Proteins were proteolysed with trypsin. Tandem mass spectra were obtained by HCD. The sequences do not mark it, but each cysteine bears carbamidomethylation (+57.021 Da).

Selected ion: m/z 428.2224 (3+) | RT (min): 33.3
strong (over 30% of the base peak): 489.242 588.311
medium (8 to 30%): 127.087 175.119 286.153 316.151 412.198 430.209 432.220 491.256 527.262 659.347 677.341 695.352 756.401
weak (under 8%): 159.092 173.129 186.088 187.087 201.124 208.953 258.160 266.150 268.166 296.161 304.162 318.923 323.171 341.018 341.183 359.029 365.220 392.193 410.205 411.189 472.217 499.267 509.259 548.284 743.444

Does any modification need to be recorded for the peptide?
The answer is no.

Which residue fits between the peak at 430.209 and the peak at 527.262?
The gap comes to 97.053. The residue that fits is proline (P), residue mass 97.053.

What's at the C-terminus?
The residue is arginine (R).

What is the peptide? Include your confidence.
VWSGPPAVGQER
Match probability: 99%
Competing matches: none found

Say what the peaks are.
| m/z | ion |
|---|---|
| 159.092 | immonium W |
| 175.119 | y1 |
| 186.088 | internal GQ |
| 258.160 | a2 |
| 266.150 | internal PPA |
| 268.166 | internal PAV |
| 286.153 | b2 |
| 304.162 | y2 |
| 323.171 | internal GPPA |
| 365.220 | internal PPAV |
| 412.198 | b4-H2O |
| 430.209 | b4 |
| 432.220 | y3 |
| 472.217 | y4-NH3 |
| 489.242 | y4 |
| 499.267 | a5 |
| 527.262 | b5 |
| 588.311 | y5 |
| 659.347 | y6 |
| 677.341 | b7-H2O |
| 695.352 | b7 |
| 756.401 | y7 |